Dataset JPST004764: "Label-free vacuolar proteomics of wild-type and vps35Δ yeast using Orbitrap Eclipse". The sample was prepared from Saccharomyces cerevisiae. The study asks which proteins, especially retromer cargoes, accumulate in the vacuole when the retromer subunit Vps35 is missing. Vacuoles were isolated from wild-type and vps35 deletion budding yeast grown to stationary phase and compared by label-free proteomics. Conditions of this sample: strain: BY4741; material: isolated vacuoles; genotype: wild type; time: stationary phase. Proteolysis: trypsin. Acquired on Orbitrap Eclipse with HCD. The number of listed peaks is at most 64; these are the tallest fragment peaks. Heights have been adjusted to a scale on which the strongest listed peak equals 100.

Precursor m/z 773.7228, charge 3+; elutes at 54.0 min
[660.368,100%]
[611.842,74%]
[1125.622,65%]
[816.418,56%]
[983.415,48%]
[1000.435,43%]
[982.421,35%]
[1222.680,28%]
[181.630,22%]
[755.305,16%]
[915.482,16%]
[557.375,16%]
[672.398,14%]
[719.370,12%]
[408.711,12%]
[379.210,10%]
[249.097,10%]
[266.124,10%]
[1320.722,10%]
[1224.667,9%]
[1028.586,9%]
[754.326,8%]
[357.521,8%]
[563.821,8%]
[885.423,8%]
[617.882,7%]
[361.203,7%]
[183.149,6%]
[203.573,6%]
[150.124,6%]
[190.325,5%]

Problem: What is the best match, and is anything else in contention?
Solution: {"QHLYDDIDPPPLNEDGLIVR": "99%"}

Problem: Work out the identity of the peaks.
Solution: 557.375: y5 | 672.398: y6 | 915.482: y8 | 1028.586: y9 | 1125.622: y10 | 1222.680: y11 | 611.842: y11 2+ | 660.368: y12 2+ | 266.124: b2 | 379.210: b3 | 1000.435: b8 | 249.097: b2-NH3 | 361.203: b3-H2O | 755.305: b6-NH3 | 982.421: b8-H2O | 983.415: b8-NH3

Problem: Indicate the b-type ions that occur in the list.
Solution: b2, b3 and b8.

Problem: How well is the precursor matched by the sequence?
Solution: The expected m/z is 773.7254, making the error -3.3 ppm.